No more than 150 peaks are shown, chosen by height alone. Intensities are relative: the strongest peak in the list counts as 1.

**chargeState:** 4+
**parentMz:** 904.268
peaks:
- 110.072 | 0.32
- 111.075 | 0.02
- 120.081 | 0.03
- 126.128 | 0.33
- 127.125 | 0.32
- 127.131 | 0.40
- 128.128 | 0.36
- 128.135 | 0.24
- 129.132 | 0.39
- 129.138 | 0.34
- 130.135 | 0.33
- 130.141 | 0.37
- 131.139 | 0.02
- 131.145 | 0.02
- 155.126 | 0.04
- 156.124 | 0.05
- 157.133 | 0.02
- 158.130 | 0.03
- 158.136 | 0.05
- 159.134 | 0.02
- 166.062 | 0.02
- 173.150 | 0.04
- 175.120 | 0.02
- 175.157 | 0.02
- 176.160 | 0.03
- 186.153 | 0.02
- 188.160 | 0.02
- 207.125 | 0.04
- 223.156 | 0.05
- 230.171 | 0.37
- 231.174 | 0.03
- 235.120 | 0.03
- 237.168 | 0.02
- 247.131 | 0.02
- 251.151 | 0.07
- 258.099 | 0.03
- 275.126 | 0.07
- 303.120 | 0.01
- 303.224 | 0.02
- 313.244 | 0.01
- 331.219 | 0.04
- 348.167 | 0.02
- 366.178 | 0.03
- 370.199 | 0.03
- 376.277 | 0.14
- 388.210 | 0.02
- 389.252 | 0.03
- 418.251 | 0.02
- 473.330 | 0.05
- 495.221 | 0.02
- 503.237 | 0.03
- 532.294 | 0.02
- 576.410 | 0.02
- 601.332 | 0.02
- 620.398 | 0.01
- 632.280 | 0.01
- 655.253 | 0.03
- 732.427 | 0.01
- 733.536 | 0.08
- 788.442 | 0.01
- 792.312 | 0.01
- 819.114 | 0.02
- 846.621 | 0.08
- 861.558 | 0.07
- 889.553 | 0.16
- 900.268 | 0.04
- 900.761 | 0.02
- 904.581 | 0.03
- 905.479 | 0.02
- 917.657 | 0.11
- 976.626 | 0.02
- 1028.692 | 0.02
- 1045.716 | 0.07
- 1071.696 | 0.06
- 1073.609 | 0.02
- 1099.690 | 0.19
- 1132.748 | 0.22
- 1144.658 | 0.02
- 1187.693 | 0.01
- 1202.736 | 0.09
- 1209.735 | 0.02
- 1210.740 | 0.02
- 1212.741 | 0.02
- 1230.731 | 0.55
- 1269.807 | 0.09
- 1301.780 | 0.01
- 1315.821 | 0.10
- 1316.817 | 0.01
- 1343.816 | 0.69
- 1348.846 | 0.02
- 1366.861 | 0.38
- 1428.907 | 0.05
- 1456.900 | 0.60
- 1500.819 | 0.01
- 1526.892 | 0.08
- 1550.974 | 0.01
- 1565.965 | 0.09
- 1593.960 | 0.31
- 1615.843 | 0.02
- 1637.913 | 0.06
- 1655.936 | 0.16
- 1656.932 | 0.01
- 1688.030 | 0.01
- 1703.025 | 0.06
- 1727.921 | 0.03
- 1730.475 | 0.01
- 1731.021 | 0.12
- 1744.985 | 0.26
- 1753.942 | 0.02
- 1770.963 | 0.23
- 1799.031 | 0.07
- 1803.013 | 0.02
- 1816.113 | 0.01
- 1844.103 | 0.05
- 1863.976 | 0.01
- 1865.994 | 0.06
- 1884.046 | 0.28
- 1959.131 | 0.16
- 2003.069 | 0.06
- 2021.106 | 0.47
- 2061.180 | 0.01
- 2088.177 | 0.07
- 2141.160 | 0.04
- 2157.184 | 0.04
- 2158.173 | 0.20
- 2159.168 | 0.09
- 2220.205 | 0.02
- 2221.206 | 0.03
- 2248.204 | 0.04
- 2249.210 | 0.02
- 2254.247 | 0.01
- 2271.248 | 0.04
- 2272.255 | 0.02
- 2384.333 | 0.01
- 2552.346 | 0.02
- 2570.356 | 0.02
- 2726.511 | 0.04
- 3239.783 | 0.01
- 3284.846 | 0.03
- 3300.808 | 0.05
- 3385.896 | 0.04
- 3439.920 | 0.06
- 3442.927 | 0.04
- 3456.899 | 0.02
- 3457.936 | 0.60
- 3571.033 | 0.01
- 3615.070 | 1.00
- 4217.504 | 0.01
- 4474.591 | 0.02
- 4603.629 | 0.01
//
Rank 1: [TMT6plex]-TSNK[TMT6plex]PLMIIHHLDEC[Carbamidomethyl]PHSQALK[TMT6plex]K[TMT6plex]
Confidence: confident
Intensity explained: 75%
Protein: Anterior gradient protein 2 homolog (AGR2, O95994)
Location: 67-89
Protein's organism: Homo sapiens
Observed mass: 3613.043 Da
Order not shown by the fragments: P5-L6
Annotated peaks:
- y1+, 376.28
- y2+, 733.54
- y3+, 846.62
- y4+, 917.66
- y5+, 1045.72
- y6+, 1132.75
- y7+, 1269.81
- y8+, 1366.86
- y9+, 1526.89
- y10+, 1655.94
- y11+, 1770.96
- y12+, 1884.05
- y13+, 2021.11
- y14+, 2158.17
- y15+, 2271.25
- y16+, 2384.33
- b1+, 331.22
- b2+, 418.25
- b3+, 532.29
- b4+, 889.55
- b6+, 1099.69
- b7+, 1230.73
- b8+, 1343.82
- b9+, 1456.90
- b10+, 1593.96
- b11+, 1731.02
- b12+, 1844.10
- b13+, 1959.13
- b14+, 2088.18
- b15+, 2248.20
- y5-NH3+, 1028.69
- y8-H2O+, 1348.85
- y10-H2O+, 1637.91
- y11-NH3+, 1753.94
- a1+, 303.22
- a4+, 861.56
- a6+, 1071.70
- a7+, 1202.74
- a8+, 1315.82
- a9+, 1428.91
- a10+, 1565.97
- a11+, 1703.03
- a12+, 1816.11
- a15+, 2220.21
- internal PH-CO, 207.13
- internal IH-CO, 223.16
- internal PH, 235.12
- internal HH-CO, 247.13
- internal IH, 251.15
- internal HH, 275.13
- internal HLD, 366.18
- internal IHH, 388.21
- internal HLDE, 495.22
- internal HHLD, 503.24
- H immonium, 110.07
- whole tag, 230.17
- reporter ion, 126.13
- reporter ion, 127.13
- reporter ion, 127.13
- reporter ion, 128.13
- reporter ion, 128.14
- reporter ion, 129.13
- reporter ion, 129.14
- reporter ion, 130.14
- reporter ion, 130.14
- reporter ion, 131.14
- reporter ion, 131.15
- H immonium isotope, 111.08
- whole tag isotope, 231.17
- a8+ isotope, 1316.82
- y10+ isotope, 1656.93
- y14+ isotope, 2159.17
- a15+ isotope, 2221.21
- b15+ isotope, 2249.21
- y15+ isotope, 2272.26

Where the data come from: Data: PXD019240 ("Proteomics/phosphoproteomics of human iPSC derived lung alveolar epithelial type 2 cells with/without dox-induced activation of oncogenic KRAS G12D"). The biological material was derived from Homo sapiens. The sample: strain: iPSC line with NKX2-1 GFP and SFTPC tdTomato reporters; material: iPSC-derived alveolar epithelial type 2 cells; genotype: doxycycline-inducible KRAS G12D in AAVS1; extract: whole proteome; tmt mix: doxycycline vs vehicle. Digestion: trypsin. Acquisition was done on Q Exactive HF-X. Fragment peaks have been charge-reduced to 1+ wherever their charge could be determined.